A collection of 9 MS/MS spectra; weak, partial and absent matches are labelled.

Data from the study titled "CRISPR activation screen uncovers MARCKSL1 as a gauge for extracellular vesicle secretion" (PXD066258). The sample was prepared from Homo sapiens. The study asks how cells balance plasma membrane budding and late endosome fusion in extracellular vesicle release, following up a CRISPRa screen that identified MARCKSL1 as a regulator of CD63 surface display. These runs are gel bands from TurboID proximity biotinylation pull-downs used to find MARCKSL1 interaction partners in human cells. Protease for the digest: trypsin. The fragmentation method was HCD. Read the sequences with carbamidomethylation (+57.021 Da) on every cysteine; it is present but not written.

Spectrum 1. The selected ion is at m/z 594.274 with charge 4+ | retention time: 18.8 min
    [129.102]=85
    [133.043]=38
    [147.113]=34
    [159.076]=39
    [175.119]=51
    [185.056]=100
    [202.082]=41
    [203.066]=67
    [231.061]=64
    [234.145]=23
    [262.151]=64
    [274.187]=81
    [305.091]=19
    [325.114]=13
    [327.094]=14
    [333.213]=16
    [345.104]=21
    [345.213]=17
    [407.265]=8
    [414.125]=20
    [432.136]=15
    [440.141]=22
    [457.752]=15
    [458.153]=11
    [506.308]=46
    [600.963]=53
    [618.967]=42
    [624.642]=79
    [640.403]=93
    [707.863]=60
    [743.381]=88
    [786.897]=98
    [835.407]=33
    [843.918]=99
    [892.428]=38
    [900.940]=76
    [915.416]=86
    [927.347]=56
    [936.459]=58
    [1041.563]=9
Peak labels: 159.076: int SA | 175.119: y1 | 202.082: int NS | 203.066: a2 | 231.061: b2 | 327.094: b3-H2O | 345.104: b3 | 414.125: b4-H2O | 432.136: b4 | 457.752: y7(2+) | 506.308: y4 | 600.963: y15(3+) | 624.642: y16(3+) | 707.863: y11(2+) | 743.381: y12(2+) | 786.897: y13(2+) | 835.407: y14-NH3(2+) | 843.918: y14(2+) | 892.428: y15-NH3(2+) | 900.940: y15(2+) | 936.459: y16(2+)
Call: DDNSAANNSANEKERHDAIFR
Reliability: 0.99

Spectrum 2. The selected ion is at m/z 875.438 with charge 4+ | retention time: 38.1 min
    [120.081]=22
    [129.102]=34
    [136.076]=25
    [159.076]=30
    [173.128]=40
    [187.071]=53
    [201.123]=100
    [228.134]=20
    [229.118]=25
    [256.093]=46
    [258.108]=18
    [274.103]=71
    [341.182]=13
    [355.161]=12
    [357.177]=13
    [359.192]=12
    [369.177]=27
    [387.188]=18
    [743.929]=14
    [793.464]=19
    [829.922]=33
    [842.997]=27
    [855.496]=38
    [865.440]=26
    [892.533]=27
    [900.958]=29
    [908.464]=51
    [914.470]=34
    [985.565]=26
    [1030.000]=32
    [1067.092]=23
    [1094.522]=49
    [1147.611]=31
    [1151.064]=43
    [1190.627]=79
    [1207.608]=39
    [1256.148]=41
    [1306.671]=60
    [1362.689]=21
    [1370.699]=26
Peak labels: 129.102: y1-H2O | 136.076: Imm-Y | 159.076: a2 | 187.071: b2 | 201.123: y2-NH3 | 228.134: int VQ | 229.118: int VE | 256.093: b3-H2O | 274.103: b3 | 357.177: int GAVE | 359.192: a4 | 369.177: b4-H2O | 387.188: b4 | 743.929: y14(2+) | 793.464: y15(2+) | 842.997: y16(2+) | 855.496: y9 | 892.533: y17(2+) | 985.565: y19(2+) | 1067.092: y20(2+) | 1190.627: y22(2+) | 1256.148: y23(2+) | 1306.671: y24(2+) | 1370.699: y25(2+)
Call: GESLADSVQTMSCYADVVVLRHPQPGAVELAAK
Reliability: 0.90

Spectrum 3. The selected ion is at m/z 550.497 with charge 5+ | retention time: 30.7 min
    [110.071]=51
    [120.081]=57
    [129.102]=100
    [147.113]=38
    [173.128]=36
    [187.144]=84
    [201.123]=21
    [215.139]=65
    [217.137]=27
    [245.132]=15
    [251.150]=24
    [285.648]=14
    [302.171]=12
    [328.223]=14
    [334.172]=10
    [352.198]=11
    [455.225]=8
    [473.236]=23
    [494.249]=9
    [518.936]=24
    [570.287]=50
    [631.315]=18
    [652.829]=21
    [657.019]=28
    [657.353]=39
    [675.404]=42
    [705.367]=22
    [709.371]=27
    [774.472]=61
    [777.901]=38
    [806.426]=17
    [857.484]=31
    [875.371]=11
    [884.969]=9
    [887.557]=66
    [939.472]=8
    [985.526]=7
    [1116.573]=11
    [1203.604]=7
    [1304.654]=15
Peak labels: 110.071: Imm-H | 129.102: y1-H2O | 147.113: y1 | 285.648: b5(2+) | 302.171: int SLT | 328.223: int LTI | 334.172: b6(2+) | 352.198: int TIH | 455.225: b4-H2O | 473.236: b4 | 518.936: y13(3+) | 570.287: b5 | 652.829: y11(2+) | 657.019: y17(3+) | 657.353: y17(3+) M+1 | 709.371: y12(2+) | 777.901: y13(2+) | 884.969: y15(2+) | 1116.573: y9 | 1203.604: y10 | 1304.654: y11
Call: NTKEPPLSLTIHLTSPVVREEMEK
Reliability: 0.90

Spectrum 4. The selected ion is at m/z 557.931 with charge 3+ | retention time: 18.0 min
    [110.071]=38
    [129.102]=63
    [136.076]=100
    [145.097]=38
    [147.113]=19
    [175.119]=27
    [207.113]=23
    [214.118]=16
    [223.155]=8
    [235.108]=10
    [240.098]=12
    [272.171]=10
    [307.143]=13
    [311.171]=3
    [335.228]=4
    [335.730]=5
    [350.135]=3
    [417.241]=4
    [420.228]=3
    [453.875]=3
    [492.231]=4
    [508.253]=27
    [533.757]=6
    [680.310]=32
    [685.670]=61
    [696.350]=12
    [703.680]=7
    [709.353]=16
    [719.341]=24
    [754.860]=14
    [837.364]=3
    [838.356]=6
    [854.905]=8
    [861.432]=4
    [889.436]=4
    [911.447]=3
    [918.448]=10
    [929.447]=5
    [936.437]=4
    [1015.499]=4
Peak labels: 110.071: Imm-H | 129.102: y1-H2O | 136.076: Imm-Y | 147.113: y1 | 207.113: a2 | 235.108: b2 | 307.143: y2 | 420.228: y3 | 492.231: b8-NH3(2+) | 533.757: y8(2+) | 719.341: y11(2+) | 754.860: y12(2+) | 911.447: y7-H2O | 929.447: y7
Call: YALEEHEKDHLCK
Reliability: 0.99

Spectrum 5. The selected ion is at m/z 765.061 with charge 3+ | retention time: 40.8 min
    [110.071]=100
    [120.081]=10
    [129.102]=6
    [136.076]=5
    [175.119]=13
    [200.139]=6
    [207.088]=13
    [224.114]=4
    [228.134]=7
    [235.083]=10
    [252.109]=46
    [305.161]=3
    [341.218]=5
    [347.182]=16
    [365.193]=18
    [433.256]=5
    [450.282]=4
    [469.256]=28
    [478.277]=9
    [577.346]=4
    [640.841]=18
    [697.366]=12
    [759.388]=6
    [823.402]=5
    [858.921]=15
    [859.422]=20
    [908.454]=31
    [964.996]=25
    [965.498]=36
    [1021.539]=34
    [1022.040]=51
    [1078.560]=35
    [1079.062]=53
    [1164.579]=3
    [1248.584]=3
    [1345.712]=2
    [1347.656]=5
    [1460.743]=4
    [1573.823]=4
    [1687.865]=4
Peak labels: 110.071: Imm-H | 120.081: Imm-F | 136.076: Imm-Y | 175.119: y1 | 200.139: int NL-CO | 224.114: a2 | 228.134: int NL | 235.083: b2-NH3 | 252.109: b2 | 305.161: y2-NH3 | 341.218: int NLI | 347.182: b3-H2O | 365.193: b3 | 450.282: a4 | 469.256: y3 | 478.277: b4 | 577.346: b5 | 640.841: y10(2+) | 697.366: y5 | 759.388: parent-NH3(3+) | 823.402: y13(2+) | 858.921: y14(2+) | 859.422: y14(2+) M+1 | 908.454: y15(2+) | 964.996: y16(2+) | 965.498: y16(2+) M+1 | 1021.539: y17(2+) | 1022.040: y17(2+) M+1 | 1078.560: y18(2+) | 1079.062: y18(2+) M+1 | 1164.579: y9-NH3
Call: HNLIVASYDVVRNDIDFFR
Reliability: 0.99

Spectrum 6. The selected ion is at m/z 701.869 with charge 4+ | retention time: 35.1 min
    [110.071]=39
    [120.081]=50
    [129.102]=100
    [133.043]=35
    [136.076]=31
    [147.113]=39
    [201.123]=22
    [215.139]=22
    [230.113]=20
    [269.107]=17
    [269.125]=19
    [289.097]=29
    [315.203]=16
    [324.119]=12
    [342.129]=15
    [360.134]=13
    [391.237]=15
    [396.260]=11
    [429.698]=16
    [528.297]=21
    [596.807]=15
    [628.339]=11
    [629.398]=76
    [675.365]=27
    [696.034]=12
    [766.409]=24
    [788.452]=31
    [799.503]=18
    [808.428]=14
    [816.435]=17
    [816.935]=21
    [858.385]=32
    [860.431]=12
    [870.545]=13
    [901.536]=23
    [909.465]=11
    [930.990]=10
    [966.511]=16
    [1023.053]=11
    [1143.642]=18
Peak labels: 129.102: y1-H2O | 133.043: Imm-C(cam) | 147.113: y1 | 289.097: b3 | 315.203: y6(2+) | 360.134: b4 | 396.260: int VPAK | 528.297: y11-NH3(2+) | 629.398: y6 | 766.409: y15(2+) | 799.503: y8 | 870.545: y9 | 930.990: y18(2+) | 966.511: y19(2+) | 1023.053: y20(2+)
Call: AGCAVTSLLASELTKDDAMAAVPAKVSK
Reliability: 0.90

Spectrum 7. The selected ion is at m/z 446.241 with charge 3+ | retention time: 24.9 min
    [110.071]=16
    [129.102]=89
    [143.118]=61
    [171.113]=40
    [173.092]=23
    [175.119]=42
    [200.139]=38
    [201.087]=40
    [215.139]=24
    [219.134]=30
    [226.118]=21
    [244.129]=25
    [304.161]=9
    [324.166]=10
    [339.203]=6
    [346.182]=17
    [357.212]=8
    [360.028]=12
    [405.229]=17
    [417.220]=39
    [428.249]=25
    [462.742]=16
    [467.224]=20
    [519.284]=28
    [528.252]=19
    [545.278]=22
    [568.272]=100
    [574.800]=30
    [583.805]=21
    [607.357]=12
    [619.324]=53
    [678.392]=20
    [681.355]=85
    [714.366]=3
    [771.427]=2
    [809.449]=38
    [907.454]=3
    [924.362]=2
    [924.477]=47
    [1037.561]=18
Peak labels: 143.118: a2 | 171.113: b2 | 173.092: int AE-CO | 175.119: y1 | 201.087: int AE | 215.139: int IT | 244.129: int DK | 304.161: y2 | 357.212: int LDK | 405.229: y6(2+) | 462.742: y7(2+) | 467.224: y3 | 519.284: y8(2+) | 568.272: y4 | 574.800: y9-H2O(2+) | 583.805: y9(2+) | 619.324: y10(2+) | 681.355: y5 | 809.449: y6 | 907.454: y7-NH3 | 924.477: y7 | 1037.561: y8
Call: VAELDKITYER
Reliability: 0.99

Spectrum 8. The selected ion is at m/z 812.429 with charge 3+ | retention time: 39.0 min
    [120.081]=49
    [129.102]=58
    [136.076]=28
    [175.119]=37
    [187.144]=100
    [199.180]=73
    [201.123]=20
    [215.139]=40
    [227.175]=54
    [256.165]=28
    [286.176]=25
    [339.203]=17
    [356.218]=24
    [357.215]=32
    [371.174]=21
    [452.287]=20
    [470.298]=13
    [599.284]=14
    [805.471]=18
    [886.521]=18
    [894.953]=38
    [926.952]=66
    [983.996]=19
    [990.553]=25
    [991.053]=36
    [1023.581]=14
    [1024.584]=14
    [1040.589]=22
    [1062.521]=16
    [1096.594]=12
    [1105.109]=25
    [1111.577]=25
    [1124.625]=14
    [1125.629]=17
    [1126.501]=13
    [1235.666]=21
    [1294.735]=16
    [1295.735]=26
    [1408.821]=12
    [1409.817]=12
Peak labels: 175.119: y1 | 187.144: a2 | 215.139: b2 | 256.165: int IAA | 286.176: b3 | 339.203: b4-H2O | 357.215: b4 | 371.174: int LPC | 452.287: b5-H2O | 470.298: b5 | 599.284: int PCLLD | 894.953: y16-CH4SO(2+) | 926.952: y16(2+) | 1062.521: y10-CH4SO
Call: TIAALLPCLLDKGM(+15.99)MSTVTEVR
Reliability: 0.50
Competing matches: TIAALLPCLLDKGMM(+15.99)STVTEVR [0.40]
The doubt is over which residue is modified.

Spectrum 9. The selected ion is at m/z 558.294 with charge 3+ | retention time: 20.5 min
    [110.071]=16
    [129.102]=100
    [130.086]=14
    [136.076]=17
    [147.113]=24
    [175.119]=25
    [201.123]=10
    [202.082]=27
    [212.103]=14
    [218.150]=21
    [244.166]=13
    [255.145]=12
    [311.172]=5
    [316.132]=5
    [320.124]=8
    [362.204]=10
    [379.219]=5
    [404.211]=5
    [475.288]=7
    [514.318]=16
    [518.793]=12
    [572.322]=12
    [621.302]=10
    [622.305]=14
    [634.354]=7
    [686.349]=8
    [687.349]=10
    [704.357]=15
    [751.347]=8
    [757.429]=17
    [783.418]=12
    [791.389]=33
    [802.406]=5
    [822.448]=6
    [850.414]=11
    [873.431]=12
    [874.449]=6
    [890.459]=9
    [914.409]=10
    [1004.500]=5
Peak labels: 129.102: b2(2+) | 130.086: y1-NH3 | 147.113: y1 | 201.123: int LS | 202.082: int SN | 212.103: int PN | 311.172: int PNV | 316.132: int PSM | 362.204: y3 | 475.288: y4 | 572.322: b5 | 686.349: y6-H2O | 704.357: y6 | 783.418: b7 | 791.389: y7 | 873.431: y8-NH3 | 890.459: y8 | 1004.500: y9
Call: KKPSMPNVSNDLSQK
Reliability: 0.99